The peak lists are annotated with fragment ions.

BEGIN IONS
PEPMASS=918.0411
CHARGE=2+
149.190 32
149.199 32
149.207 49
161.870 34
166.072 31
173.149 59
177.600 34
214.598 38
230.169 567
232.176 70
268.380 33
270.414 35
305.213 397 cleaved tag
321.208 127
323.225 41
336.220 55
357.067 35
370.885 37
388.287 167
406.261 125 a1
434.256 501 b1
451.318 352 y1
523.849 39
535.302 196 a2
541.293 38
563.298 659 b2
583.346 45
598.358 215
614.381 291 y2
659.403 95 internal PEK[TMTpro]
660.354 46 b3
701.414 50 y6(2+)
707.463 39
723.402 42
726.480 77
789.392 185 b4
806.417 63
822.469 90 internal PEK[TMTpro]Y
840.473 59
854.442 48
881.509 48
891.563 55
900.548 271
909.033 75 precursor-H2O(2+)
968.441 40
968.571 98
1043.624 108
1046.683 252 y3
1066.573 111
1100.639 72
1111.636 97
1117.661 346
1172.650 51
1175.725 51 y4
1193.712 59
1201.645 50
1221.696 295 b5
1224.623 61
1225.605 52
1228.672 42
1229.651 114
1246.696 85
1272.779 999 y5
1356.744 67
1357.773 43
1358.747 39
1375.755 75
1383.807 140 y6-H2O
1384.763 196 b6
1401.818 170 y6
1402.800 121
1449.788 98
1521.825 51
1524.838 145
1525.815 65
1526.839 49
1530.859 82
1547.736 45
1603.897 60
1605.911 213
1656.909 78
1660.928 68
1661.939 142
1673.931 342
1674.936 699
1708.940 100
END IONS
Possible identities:
1. [TMTpro]-EEPEK[TMTpro]YK[TMTpro], probability 0.99
Modified residues: a TMTpro tag on the N-terminus, a TMTpro tag on K5 and a TMTpro tag on K7
Elemental formula: C65[13C]21H138N12[15N]6O24
Calculated mass: 1834.0658 Da
Precursor error: +1.0 ppm
Matched intensity: 44%
Cleavages seen: 6 of 6
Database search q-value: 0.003
Source protein: Tubulointerstitial nephritis antigen-like (Tinag, Q9WUR0)
Organism: Mus musculus
Observed mass: 1834.068 Da
Cleavage: one end was not made by the enzyme

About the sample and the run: Biological source: Mus musculus. Sample details: strain: C57BL/6J; genotype: wild type; mixed in run: ages 6, 15, 24 and 30 months. Protein cleavage by trypsin. Recorded on Orbitrap Fusion Lumos.